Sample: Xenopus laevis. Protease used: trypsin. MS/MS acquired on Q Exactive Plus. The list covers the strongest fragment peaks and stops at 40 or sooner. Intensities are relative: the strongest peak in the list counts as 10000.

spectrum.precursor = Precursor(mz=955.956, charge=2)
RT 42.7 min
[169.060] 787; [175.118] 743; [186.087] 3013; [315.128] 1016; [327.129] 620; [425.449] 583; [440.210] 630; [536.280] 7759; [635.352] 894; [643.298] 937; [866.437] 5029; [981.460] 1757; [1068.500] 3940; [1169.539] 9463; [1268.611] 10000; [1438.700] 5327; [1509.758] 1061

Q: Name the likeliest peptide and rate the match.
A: GQESAGIVTSDGSSVPTYR
Probability: 0.99

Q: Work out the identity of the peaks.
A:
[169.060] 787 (b2-NH3); [175.118] 743 (y1); [186.087] 3013 (b2); [315.128] 1016 (b3); [327.129] 620 (unassigned); [425.449] 583 (unassigned); [440.210] 630 (unassigned); [536.280] 7759 (y4); [635.352] 894 (y5); [643.298] 937 (b7); [866.437] 5029 (y8); [981.460] 1757 (y9); [1068.500] 3940 (y10); [1169.539] 9463 (y11); [1268.611] 10000 (y12); [1438.700] 5327 (y14); [1509.758] 1061 (y15)

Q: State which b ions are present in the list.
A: b2, b3 and b7.

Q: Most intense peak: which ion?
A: Peak at m/z 1268.611, assigned y12: the last 12 residues (VTSDGSSVPTYR), charge 1+.

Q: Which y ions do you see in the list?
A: y1, y4, y5, y8, y9, y10, y11, y12, y14 and y15.